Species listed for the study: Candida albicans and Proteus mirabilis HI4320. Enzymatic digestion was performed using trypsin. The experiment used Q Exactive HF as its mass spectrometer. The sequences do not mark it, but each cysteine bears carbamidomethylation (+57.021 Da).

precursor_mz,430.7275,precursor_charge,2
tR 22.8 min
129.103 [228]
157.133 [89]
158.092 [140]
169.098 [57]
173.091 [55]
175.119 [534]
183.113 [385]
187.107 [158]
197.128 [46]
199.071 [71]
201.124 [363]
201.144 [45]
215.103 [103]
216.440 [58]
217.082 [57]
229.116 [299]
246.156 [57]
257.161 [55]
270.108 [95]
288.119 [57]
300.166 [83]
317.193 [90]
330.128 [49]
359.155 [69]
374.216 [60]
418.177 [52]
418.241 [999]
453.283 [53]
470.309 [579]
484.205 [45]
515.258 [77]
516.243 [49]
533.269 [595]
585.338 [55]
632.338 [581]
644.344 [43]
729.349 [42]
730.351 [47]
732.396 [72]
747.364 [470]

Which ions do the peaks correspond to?
158.092 → y1-NH3+
173.091 → int(TA)
175.119 → y1+
187.107 → int(DV-CO)
199.071 → int(DT-H2O)
201.124 → a2+
215.103 → int(DV)
217.082 → int(DT)
229.116 → b2+
246.156 → y2+
270.108 → int(DTA-H2O)
288.119 → int(DTA)
300.166 → y3-NH3+
317.193 → y3+
330.128 → int(DVD)
359.155 → int(DTAA)
418.241 → y4+
515.258 → y5-H2O+
516.243 → y5-NH3+
533.269 → y5+
632.338 → y6+
729.349 → y7-H2O+
747.364 → y7+

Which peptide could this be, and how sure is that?
LDVDTAAR
Conf.: 0.99

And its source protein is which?
Phosphoribosylformylglycinamidine cyclo-ligase (purM, B4EY89, Proteus mirabilis), residues 114 to 121.

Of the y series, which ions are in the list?
y1, y2, y3, y4, y5, y6 and y7.

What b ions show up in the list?
b2.

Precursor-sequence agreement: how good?
From the calculated m/z, 430.7272, an error of +0.6 ppm follows.